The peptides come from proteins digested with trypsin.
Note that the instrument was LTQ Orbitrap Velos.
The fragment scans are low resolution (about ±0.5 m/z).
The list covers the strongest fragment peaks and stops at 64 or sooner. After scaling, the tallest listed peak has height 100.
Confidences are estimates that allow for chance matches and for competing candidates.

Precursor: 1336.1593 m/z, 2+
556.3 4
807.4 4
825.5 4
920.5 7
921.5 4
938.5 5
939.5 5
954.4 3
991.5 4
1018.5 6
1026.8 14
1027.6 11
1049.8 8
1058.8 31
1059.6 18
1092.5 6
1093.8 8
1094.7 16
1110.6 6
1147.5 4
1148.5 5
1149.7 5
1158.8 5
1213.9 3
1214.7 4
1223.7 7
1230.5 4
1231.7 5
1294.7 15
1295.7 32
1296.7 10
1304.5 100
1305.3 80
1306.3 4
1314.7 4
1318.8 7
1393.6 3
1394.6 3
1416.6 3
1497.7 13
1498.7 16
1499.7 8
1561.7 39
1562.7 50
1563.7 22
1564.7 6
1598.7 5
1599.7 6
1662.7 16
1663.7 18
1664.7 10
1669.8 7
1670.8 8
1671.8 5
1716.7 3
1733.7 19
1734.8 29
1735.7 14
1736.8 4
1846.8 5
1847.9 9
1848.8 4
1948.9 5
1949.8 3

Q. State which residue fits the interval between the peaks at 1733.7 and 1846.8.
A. Spacing 113.1 -> leucine or isoleucine (L/I), residue mass 113.1.

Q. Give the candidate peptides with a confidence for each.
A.
#1 IIEEAPATIATPAVFEHM[Oxidation]EQC[Carbamidomethyl]AVK [99%]

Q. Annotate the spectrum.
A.
556.3,b5
807.4,b8-H2O
825.5,b8
920.5,b9-H2O
921.5,b9-H2O iso1
938.5,b9
991.5,b10-H2O
1018.5,y8
1058.8,y19++
1092.5,b11-H2O
1110.6,b11
1147.5,y9
1158.8,y21++
1294.7,y10
1393.6,y11
1394.6,y11 iso1
1561.7,y13
1662.7,y14
1663.7,y14 iso1
1716.7,y15-NH3
1733.7,y15
1846.8,y16